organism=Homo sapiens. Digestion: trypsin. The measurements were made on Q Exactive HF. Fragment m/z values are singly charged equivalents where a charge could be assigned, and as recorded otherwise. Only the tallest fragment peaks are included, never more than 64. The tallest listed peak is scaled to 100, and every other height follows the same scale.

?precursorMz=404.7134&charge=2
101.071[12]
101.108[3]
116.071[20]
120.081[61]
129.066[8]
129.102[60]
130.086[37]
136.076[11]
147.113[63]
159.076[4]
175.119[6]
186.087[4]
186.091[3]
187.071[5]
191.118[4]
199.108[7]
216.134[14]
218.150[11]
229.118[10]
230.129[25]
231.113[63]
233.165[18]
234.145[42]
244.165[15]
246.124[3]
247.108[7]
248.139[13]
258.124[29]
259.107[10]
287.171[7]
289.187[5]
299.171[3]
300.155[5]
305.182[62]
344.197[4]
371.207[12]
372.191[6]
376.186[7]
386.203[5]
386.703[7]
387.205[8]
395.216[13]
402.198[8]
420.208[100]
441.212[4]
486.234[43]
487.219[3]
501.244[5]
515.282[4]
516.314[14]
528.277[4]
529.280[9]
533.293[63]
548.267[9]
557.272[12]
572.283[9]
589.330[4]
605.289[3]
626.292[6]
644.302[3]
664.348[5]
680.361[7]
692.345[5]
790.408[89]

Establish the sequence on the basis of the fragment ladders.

The 2+ precursor ion, m/z 404.7134, has neutral mass 807.412 Da.

The y series goes from the C-terminus, and its starting value is water plus a proton (19.018):
y1 147.113: +128.095 = K
y2 234.145: +87.032 = S
y3 305.182: +71.037 = A
y4 420.208: +115.026 = D
y5 533.293: +113.085 = L/I
y6 680.361: +147.068 = F
The gap from the last y ion to the whole peptide (MH+) is 128.06, which corresponds to Q

The peptide comes out as QFIDASK, calculated mass 807.413 Da. The masses do not tell L from I, so that choice is not read from the ladders.

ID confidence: confident, 99%
Annotation:
101.071,a1
101.108,immonium K
120.081,immonium F
129.102,y1-H2O
130.086,y1-NH3
147.113,y1
159.076,internal-AS
187.071,internal-DA
216.134,y2-H2O
229.118,internal-ID
234.145,y2
248.139,a2
258.124,b2-H2O
259.107,b2-NH3
287.171,y3-H2O
300.155,internal-IDA
305.182,y3
371.207,b3-H2O
372.191,b3-NH3
376.186,internal-FID
402.198,y4-H2O
420.208,y4
486.234,b4-H2O
487.219,b4-NH3
515.282,y5-H2O
533.293,y5
557.272,b5-H2O
644.302,b6-H2O
680.361,y6